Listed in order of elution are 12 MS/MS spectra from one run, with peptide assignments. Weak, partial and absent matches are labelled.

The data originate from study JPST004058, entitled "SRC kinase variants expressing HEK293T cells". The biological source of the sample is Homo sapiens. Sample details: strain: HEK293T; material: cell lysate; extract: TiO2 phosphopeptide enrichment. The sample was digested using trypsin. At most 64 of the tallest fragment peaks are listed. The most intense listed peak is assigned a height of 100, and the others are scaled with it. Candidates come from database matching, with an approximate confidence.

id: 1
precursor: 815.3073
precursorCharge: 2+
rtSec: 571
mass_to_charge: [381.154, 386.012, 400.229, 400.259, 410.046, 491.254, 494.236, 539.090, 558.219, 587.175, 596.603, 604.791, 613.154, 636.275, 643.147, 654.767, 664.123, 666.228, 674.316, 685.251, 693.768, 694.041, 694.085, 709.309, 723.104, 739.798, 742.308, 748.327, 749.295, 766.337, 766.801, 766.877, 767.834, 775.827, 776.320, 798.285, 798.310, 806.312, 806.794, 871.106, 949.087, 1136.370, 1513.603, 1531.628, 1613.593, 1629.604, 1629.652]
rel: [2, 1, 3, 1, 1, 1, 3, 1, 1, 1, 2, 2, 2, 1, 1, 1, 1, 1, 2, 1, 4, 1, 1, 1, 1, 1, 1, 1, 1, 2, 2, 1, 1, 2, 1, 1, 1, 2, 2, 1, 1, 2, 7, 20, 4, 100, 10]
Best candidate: DQHLNNS(+79.97)SSS(+79.97)PQR, 0.30 / DQHLNNSS(+79.97)SS(+79.97)PQR, 0.25 / DQHLNNSSS(+79.97)S(+79.97)PQR, 0.15 / DQHLNNS(+79.97)S(+79.97)SSPQR, 0.05
Assigned peaks (top candidate): y3 (400.23), y9 (1136.37), y11^2+ (693.77), b3 (381.15), b4 (494.24), y11-NH3^2+ (685.25), y12-NH3^2+ (749.30), prec-H2O^2+ (806.31), prec-NH3^2+ (806.79), prec (1629.60)

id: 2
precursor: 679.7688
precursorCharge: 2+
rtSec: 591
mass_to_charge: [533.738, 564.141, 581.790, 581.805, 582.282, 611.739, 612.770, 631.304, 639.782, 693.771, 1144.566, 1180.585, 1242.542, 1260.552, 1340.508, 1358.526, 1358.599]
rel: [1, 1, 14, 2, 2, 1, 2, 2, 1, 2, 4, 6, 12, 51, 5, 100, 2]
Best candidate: HGS(+79.97)SDISS(+79.97)PRR, 0.25 / HGSS(+79.97)DISS(+79.97)PRR, 0.20
Assigned peaks (top candidate): b5 (564.14), y9-H3PO4^2+ (533.74), prec (1358.53)

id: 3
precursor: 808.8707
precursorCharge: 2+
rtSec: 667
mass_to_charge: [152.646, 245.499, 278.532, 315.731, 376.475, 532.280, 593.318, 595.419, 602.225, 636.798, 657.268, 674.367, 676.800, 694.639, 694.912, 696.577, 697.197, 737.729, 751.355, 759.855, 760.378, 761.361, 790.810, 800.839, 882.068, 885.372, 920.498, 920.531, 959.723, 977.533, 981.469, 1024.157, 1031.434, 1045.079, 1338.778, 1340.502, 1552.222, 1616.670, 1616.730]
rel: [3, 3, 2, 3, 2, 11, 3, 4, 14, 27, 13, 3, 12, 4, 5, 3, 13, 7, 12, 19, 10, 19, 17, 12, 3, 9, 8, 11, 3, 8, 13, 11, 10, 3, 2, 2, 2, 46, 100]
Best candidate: KVQTESSTGS(+79.97)VGSNR, 0.30 / KVQTESST(+79.97)GSVGSNR, 0.20
Assigned peaks (top candidate): y5 (532.28), y10 (1031.43), b7 (760.38), prec (1616.73)

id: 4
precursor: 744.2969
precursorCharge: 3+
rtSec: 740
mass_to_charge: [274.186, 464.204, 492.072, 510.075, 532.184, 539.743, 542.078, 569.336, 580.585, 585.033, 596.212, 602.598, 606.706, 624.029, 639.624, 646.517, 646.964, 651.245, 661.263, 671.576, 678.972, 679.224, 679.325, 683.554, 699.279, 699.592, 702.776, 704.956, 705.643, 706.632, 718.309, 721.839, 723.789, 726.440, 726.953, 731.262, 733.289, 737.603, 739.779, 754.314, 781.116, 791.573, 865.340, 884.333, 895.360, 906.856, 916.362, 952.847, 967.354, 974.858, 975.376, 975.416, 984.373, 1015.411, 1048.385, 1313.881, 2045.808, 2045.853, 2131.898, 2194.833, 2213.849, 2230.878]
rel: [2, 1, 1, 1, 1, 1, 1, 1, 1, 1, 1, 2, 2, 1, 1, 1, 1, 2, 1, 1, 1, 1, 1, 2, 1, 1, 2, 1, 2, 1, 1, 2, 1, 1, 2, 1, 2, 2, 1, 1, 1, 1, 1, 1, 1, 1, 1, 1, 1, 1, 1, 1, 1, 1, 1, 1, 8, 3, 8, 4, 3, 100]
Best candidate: GQSQTS(+79.97)PDHRSDTSS(+79.97)PEVR, 0.35 / GQSQTS(+79.97)PDHRSDTS(+79.97)SPEVR, 0.05 / GQSQTSPDHRS(+79.97)DTSS(+79.97)PEVR, 0.05
Assigned peaks (top candidate): y2 (274.19), y6 (754.31), y14^2+ (865.34), y17 (2045.81), y15-H2O^2+ (906.86), prec (2230.88)

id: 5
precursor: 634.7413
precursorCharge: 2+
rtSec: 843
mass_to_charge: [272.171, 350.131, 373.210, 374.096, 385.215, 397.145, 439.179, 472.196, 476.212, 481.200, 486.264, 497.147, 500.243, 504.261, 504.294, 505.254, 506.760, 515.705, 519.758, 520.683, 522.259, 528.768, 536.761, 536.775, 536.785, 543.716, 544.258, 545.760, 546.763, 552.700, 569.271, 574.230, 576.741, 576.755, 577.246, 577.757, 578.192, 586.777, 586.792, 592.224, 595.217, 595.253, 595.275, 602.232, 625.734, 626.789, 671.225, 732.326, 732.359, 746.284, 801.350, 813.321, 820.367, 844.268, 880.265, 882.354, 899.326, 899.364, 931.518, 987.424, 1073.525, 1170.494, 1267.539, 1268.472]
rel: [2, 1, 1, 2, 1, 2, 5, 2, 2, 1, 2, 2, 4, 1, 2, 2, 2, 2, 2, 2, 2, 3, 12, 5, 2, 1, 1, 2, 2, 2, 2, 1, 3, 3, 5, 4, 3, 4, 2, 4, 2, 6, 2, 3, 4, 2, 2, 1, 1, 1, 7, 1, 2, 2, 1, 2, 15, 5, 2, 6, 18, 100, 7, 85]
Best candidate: IDRDS(+79.97)YS(+79.97)PR, 0.85
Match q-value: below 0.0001
Assigned peaks: y2 (272.17), y3 (439.18), y4 (602.23), y7^2+ (520.68), y8^2+ (578.19), b3 (385.22), b4 (500.24), y4-H3PO4 (504.26), b5-H3PO4 (569.27), b6-H3PO4 (732.33), b7-H3PO4 (899.33), prec-H2O^2+ (625.73), prec (1268.47)

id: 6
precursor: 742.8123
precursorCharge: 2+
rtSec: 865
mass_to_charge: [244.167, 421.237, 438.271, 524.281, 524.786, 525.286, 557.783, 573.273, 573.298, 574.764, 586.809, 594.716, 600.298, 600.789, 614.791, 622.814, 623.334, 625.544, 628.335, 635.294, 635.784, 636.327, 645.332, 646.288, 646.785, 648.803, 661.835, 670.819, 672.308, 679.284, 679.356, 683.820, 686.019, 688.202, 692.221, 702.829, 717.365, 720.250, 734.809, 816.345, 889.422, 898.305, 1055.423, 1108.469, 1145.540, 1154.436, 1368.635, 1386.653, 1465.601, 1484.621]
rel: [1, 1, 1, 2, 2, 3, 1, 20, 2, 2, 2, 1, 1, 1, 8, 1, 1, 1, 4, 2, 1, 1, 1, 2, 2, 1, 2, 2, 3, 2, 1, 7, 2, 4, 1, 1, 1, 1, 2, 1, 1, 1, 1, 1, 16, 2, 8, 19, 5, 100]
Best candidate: GTT(+79.97)PPRS(+79.97)PEASPK, 0.80 / GTT(+79.97)PPRSPEAS(+79.97)PK, 0.05
Assigned peaks (top candidate): y2 (244.17), y6 (628.34), y10 (1145.54), y10^2+ (573.27), b10 (1154.44), y10-H3PO4^2+ (524.28), y11-H3PO4^2+ (614.79), prec (1484.62), y10-H3PO4^2+ isotope (524.79)

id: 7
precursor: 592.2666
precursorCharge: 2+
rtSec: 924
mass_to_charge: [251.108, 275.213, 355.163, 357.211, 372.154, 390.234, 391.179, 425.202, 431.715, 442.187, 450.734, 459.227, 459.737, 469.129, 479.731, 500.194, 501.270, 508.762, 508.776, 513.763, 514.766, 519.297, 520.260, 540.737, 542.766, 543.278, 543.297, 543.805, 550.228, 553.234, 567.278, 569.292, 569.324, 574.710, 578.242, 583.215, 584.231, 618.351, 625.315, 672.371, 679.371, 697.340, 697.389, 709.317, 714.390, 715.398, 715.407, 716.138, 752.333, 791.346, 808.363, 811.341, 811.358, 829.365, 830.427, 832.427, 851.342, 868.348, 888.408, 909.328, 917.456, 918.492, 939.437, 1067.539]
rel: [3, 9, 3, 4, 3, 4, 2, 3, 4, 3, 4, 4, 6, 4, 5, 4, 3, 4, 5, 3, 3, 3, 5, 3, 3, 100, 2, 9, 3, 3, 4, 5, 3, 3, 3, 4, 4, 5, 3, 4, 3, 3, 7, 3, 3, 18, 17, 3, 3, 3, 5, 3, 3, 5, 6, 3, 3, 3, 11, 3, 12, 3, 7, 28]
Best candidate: S(+79.97)VSDPVEDKK, 0.99
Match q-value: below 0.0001
Assigned peaks: y2 (275.21), y3 (390.23), y5 (618.35), y6 (715.40), y7 (830.43), y8 (917.46), y8^2+ (459.23), y9^2+ (508.76), b4 (469.13), b8 (909.33), y4-H2O (501.27), y6-H2O (697.39), b6-H3PO4 (567.28), b8-H3PO4 (811.34), b9-H3PO4 (939.44), prec-H3PO4^2+ (543.28), internal PVEDK (569.29)

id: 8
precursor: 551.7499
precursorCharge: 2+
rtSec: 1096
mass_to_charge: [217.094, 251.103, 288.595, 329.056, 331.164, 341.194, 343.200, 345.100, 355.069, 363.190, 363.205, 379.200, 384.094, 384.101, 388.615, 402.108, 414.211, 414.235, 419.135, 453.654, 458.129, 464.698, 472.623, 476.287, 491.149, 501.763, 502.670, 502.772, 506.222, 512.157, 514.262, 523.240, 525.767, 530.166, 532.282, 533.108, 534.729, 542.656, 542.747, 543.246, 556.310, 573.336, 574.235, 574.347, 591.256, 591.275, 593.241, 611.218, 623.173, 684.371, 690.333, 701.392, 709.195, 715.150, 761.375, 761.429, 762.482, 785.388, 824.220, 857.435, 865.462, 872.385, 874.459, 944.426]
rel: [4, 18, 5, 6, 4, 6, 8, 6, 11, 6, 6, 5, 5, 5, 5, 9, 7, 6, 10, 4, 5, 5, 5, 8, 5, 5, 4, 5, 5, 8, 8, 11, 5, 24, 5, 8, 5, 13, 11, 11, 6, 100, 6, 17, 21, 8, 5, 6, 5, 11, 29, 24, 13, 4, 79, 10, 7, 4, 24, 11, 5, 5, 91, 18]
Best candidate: GTY(+79.97)QPLSTR, 0.99
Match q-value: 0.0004
Assigned peaks: y3 (363.21), y4 (476.29), y5 (573.34), y6 (701.39), y7 (944.43), y8^2+ (523.24), b3 (402.11), b4 (530.17), y5-NH3 (556.31), y6-NH3 (684.37), b3-H2O (384.09), b4-H2O (512.16), prec-H2O^2+ (542.75), prec-NH3^2+ (543.25)

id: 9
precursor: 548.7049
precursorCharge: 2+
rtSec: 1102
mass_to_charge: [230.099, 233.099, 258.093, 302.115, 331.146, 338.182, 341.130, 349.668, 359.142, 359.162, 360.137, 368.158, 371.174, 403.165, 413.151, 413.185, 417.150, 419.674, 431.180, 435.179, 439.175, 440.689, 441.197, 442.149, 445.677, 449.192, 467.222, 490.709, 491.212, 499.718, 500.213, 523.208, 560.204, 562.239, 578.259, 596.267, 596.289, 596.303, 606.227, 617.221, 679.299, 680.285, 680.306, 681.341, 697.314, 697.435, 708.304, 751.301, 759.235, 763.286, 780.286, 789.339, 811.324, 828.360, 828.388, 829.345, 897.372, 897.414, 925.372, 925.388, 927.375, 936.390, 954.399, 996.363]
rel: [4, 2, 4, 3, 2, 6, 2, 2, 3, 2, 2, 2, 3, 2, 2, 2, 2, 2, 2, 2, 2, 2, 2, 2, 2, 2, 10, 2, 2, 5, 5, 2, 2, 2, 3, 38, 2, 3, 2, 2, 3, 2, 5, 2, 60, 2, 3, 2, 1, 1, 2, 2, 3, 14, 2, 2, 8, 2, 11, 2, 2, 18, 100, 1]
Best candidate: TS(+79.97)MTEEYR, 0.90 / T(+79.97)SMTEEYR, 0.05
Assigned peaks (top candidate): y2 (338.18), y3 (467.22), y4 (596.27), y5 (697.31), y6 (828.36), b6 (759.24), y4-H2O (578.26), y5-H2O (679.30), y5-NH3 (680.29), y6-NH3 (811.32), y7-H3PO4 (897.37), y7-H3PO4^2+ (449.19), b3-H3PO4 (302.12), b4-H3PO4 (403.17), prec-H3PO4^2+ (499.72), internal TEE (360.14), internal TEEY (523.21)

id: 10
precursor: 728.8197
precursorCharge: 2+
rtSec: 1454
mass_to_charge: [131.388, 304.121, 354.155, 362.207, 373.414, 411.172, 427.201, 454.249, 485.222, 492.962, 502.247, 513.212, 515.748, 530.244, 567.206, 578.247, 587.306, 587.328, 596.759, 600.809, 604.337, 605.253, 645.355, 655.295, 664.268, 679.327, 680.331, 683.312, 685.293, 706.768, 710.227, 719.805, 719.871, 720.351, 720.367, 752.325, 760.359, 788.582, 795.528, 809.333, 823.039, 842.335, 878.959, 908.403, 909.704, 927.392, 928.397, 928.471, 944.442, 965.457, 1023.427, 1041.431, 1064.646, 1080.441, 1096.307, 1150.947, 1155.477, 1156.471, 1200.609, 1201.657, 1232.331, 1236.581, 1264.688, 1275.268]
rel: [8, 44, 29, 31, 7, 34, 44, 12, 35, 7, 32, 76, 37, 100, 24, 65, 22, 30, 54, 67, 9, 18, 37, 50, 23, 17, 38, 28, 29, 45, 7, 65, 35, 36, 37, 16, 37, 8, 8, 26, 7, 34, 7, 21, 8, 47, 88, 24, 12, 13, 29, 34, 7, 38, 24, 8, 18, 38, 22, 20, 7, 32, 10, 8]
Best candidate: MGLGGNPY(+79.97)GPAGTGK, 0.90
Assigned peaks: y4 (362.21), y7 (587.31), y9 (927.39), y10 (1041.43), y12 (1155.48), y12^2+ (578.25), b6 (530.24), y10-H2O (1023.43), y11-H2O (1080.44), b6-NH3 (513.21), prec-H2O^2+ (719.81)

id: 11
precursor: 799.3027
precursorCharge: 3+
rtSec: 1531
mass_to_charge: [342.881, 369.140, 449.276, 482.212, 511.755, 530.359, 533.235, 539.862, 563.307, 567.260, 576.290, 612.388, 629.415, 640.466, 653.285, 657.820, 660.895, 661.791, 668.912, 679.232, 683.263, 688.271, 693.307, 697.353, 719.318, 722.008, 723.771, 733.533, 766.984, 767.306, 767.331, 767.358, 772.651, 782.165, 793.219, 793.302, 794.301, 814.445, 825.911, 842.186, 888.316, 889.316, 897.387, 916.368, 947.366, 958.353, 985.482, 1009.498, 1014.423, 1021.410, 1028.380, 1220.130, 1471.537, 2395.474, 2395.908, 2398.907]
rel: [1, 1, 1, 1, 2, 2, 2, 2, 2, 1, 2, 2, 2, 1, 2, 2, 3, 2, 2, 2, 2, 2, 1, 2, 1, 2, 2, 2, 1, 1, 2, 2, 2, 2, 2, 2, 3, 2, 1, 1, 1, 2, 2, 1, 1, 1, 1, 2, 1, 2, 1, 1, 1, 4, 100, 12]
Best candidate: C(+57.02)AHLC(+57.02)MDS(+79.97)VKTSDDEVGS(+79.97)PK, 0.35 / C(+57.02)AHLC(+57.02)MDSVKT(+79.97)SDDEVGS(+79.97)PK, 0.30 / C(+57.02)AHLC(+57.02)MDSVKTS(+79.97)DDEVGS(+79.97)PK, 0.25
Assigned peaks (top candidate): y5 (567.26), b3 (369.14), b4 (482.21), b7 (888.32), b13^2+ (793.30), y7-NH3 (794.30), b11-H2O^2+ (683.26), prec (2395.91)

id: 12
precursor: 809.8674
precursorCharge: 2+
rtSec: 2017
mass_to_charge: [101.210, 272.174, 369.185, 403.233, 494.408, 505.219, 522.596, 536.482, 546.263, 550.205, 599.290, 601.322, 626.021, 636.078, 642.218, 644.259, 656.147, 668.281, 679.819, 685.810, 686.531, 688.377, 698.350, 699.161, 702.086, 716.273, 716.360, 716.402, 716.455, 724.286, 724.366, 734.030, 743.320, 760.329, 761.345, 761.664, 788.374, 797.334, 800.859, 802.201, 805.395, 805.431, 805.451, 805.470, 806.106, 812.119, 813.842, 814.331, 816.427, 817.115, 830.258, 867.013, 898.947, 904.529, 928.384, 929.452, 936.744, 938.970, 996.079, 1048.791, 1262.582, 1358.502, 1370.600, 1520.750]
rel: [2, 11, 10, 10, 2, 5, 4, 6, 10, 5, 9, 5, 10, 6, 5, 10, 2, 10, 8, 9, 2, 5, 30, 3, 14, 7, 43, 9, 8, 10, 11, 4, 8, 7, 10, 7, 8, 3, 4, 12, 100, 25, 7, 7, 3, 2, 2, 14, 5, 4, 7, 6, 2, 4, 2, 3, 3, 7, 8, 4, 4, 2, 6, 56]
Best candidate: TFS(+79.97)LDAVPPDHSPR, 0.55 / T(+79.97)FSLDAVPPDHSPR, 0.30
Assigned peaks (top candidate): y2 (272.17), y7 (805.40), y12 (1370.60), y12^2+ (685.81), b7 (814.33), y7-NH3 (788.37), b5-H3PO4 (546.26), b7-H3PO4 (716.36), prec-H2O^2+ (800.86)